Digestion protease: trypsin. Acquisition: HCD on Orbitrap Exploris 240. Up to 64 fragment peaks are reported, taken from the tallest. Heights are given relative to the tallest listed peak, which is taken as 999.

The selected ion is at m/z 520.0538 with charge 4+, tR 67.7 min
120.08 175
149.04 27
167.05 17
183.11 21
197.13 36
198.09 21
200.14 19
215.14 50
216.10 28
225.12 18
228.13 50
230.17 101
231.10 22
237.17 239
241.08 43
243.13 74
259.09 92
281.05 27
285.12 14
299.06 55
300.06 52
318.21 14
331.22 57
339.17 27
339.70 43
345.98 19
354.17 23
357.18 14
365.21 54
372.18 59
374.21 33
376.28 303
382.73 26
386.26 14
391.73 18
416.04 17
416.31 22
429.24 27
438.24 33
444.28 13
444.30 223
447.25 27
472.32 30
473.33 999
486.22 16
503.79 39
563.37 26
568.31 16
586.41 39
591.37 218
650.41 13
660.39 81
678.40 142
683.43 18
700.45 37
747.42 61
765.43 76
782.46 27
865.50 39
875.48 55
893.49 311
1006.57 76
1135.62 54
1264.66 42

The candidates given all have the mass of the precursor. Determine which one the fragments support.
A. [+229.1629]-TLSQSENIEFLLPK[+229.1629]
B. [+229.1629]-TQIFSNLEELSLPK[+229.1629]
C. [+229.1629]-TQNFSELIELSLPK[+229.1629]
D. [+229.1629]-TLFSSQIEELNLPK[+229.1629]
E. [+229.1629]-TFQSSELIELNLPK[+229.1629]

Choice D ([+229.1629]-TLFSSQIEELNLPK[+229.1629]). How many b and y ions match? 7 for A, 5 for B, 5 for C, 14 for D and 8 for E.

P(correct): 99%
What each peak is: 376.28 = y1, 473.33 = y2, 237.17 = y2++, 586.41 = y3, 700.45 = y4, 331.22 = b1, 444.30 = b2, 591.37 = b3, 678.40 = b4, 765.43 = b5, 893.49 = b6, 1006.57 = b7, 1135.62 = b8, 1264.66 = b9, 683.43 = y4-NH3, 660.39 = b4-H2O, 747.42 = b5-H2O, 875.48 = b6-H2O, 416.31 = a2, 563.37 = a3, 650.41 = a4, 865.50 = a6, 198.09 = int. SQ-H2O, 200.14 = int. LN-CO, 215.14 = int. IE-CO, 216.10 = int. SQ, 225.12 = int. IE-H2O, 228.13 = int. LN, 231.10 = int. EE-CO, 241.08 = int. EE-H2O, 243.13 = int. IE, 259.09 = int. EE, 339.17 = int. ELN-H2O, 354.17 = int. IEE-H2O, 357.18 = int. ELN, 372.18 = int. IEE, 486.22 = int. EELN, 120.08 = immonium F, 230.17 = whole tag